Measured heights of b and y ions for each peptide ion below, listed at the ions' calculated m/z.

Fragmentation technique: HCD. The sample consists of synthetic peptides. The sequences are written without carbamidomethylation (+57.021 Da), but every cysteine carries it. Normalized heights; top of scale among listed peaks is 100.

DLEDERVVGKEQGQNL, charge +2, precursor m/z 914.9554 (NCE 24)
132.10 1 y1
229.12 14 b2
246.14 12 y2
358.16 4 b3
374.20 7 y3
431.22 10 y4
473.19 5 b4
559.28 19 y5
571.30 2 b10 2+
602.23 3 b5
614.34 10 y11 2+
635.82 2 b11 2+
678.87 100 y12 2+
688.33 20 y6
699.85 12 b12 2+
728.36 7 b13 2+
736.38 22 y13 2+
758.33 14 b6
792.39 41 b14 2+
800.90 17 y14 2+
816.42 9 y7
849.41 69 b15 2+
857.44 78 y15 2+
873.44 50 y8
956.47 99 b8
972.51 13 y9
1013.49 18 b9
1071.58 5 y10
1141.58 38 b10
1227.68 4 y11
1270.63 21 b11
1356.72 2 y12
1398.69 14 b12
1455.71 6 b13
1471.75 2 y13
1583.77 4 b14

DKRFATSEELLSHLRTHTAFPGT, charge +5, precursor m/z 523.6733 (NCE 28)
120.07 100 y1
177.09 4 y2
274.14 19 y3
360.20 13 b6 2+
403.71 8 b7 2+
421.21 7 y4
468.23 12 b8 2+
532.75 23 b9 2+
543.29 15 b14 3+
589.30 36 b10 2+
618.34 10 b5
645.84 13 b11 2+
674.69 14 b17 3+
708.37 18 b18 3+
719.38 11 b6
732.05 67 b19 3+
781.07 48 b20 3+
814.43 21 b14 2+

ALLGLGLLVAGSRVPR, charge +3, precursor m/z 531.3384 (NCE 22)
185.13 23 b2
298.21 7 b3
355.23 6 b4
421.25 1 y8 2+
468.32 6 b5
477.80 6 y9 2+
534.34 7 y10 2+
562.85 49 y11 2+
619.39 10 y12 2+
647.90 78 y13 2+
704.44 100 y14 2+

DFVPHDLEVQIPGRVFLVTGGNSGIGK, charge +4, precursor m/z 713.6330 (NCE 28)
147.11 6 y1
204.13 9 y2
263.10 18 b2
317.22 2 y3
362.17 6 b3
374.24 5 y4
395.71 12 y9 2+
461.27 3 y5
477.22 3 b8 2+
526.76 5 b9 2+
575.31 3 y6
575.32 3 y12 2+
590.79 6 b10 2+
596.28 3 b5
632.34 13 y7
647.33 2 b11 2+
689.36 38 y8
711.31 3 b6
731.41 4 y15 2+
779.94 100 y16 2+
790.41 41 y9
798.44 3 y23 3+
824.39 4 b7
830.79 4 y24 3+
836.48 16 y17 2+
851.95 7 b15 2+
883.47 2 b25 3+
889.47 7 y10
900.51 10 y18 2+
902.47 2 b26 3+
925.48 12 b16 2+
950.04 2 y19 2+
953.44 23 b8
982.03 19 b17 2+
1002.56 2 y11
1031.56 9 b18 2+
1052.50 12 b9
1110.59 2 b20 2+
1180.56 23 b10
1293.65 7 b11

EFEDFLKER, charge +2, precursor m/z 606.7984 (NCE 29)
175.12 29 y1
277.12 32 b2
304.16 33 y2
346.71 27 y5 2+
404.22 29 y6 2+
406.16 5 b3
432.26 59 y3
468.74 38 y7 2+
521.19 6 b4
542.28 61 y8 2+
545.34 58 y4
668.26 4 b5
692.41 62 y5
781.34 1 b6
807.44 83 y6
936.48 100 y7
1038.48 5 b8
1083.55 5 y8

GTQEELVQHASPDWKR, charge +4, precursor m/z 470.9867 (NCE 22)
159.08 26 b2
175.12 1 y1
245.15 48 y3 2+
287.14 3 b3
303.21 1 y2
332.84 1 y8 3+
351.19 5 y5 2+
375.52 3 y9 3+
394.71 2 y6 2+
408.55 18 y10 3+
416.18 3 b4
430.22 3 y7 2+
446.24 18 y11 3+
489.26 17 y12 3+
498.75 10 y8 2+
511.75 2 b9 2+
532.27 24 y13 3+
545.22 1 b5
547.27 1 b10 2+
562.78 11 y9 2+
569.61 100 b15 3+
574.96 56 y14 3+
590.78 1 b11 2+
604.32 1 y4
612.32 14 y10 2+
658.30 1 b6
668.86 9 y11 2+
696.82 1 b13 2+
701.37 4 y5
733.38 6 y12 2+
757.37 1 b7
788.40 2 y6
797.90 1 y13 2+
859.44 1 y7
1180.56 1 b11

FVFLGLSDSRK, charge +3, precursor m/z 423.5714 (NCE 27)
147.11 14 y1
247.14 30 b2
296.66 5 y5 2+
381.71 22 y7 2+
390.25 15 y3
438.25 35 y8 2+
505.27 9 y4
511.79 100 y9 2+
561.32 24 y10 2+
592.30 42 y5
705.39 9 y6
762.41 93 y7
875.49 15 y8

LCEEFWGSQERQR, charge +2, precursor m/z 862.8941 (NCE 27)
175.12 50 y1
274.12 41 b2
303.18 31 y2
403.16 19 b3
459.28 43 y3
523.76 16 y8 2+
597.29 100 y9 2+
661.82 79 y10 2+
726.34 17 y11 2+

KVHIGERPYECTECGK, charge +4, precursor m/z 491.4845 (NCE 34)
147.11 30 y1
182.59 2 y3 2+
183.12 4 b3 2+
204.13 49 y2
228.17 3 b2
297.63 3 y5 2+
364.16 100 y3
365.23 38 b3
377.65 5 y6 2+
403.88 11 b10 3+
410.74 3 b7 2+
478.31 4 b4
493.21 59 y4
540.80 15 b9 2+
579.26 15 y14 3+
594.26 69 y5
605.32 56 b10 2+
612.28 5 y15 3+
650.28 6 y10 2+
685.34 15 b11 2+
714.80 10 y11 2+
735.86 6 b12 2+
743.31 89 y12 2+
754.29 25 y6
799.85 24 y13 2+
868.38 2 y14 2+
883.33 3 y7
1143.44 5 y9

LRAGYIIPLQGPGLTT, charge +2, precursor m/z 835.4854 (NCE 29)
120.07 1 y1
221.11 7 y2
270.19 2 b2
334.20 1 y3
442.77 1 b8 2+
488.27 20 y5
499.31 1 b9 2+
545.29 24 y6
561.31 3 b5
563.34 1 b10 2+
591.85 5 b11 2+
640.38 1 b12 2+
668.89 13 b13 2+
673.35 5 y7
674.40 17 b6
725.43 5 b14 2+
775.96 5 b15 2+
786.44 1 y8
787.48 100 b7
883.49 30 y9
996.57 4 y10
997.62 13 b9
1109.66 1 y11
1125.68 35 b10
1182.70 20 b11
1336.77 5 b13
1449.86 4 b14

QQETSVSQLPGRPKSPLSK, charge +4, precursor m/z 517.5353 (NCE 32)
147.11 9 y1
234.14 7 y2
257.12 3 b2
356.22 7 y10 3+
444.28 4 y4
533.82 100 y10 2+
574.25 8 b5
590.36 25 y11 2+
654.39 12 y12 2+
673.32 3 b6
697.91 24 y13 2+
888.41 3 b8
1066.64 4 y10

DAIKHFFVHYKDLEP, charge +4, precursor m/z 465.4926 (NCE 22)
116.07 87 y1
187.07 3 b2
283.16 1 b5 2+
300.16 1 b3
365.86 2 b9 3+
430.23 4 b7 2+
479.76 3 b8 2+
501.26 3 b12 3+
538.95 19 b13 3+
548.29 7 b9 2+
558.30 5 y13 3+
565.31 2 b5
581.97 100 b14 3+
581.98 100 y14 3+
629.82 3 b10 2+
693.87 2 b11 2+
716.36 1 y11 2+
751.38 4 b12 2+
780.40 2 y12 2+
958.51 2 b8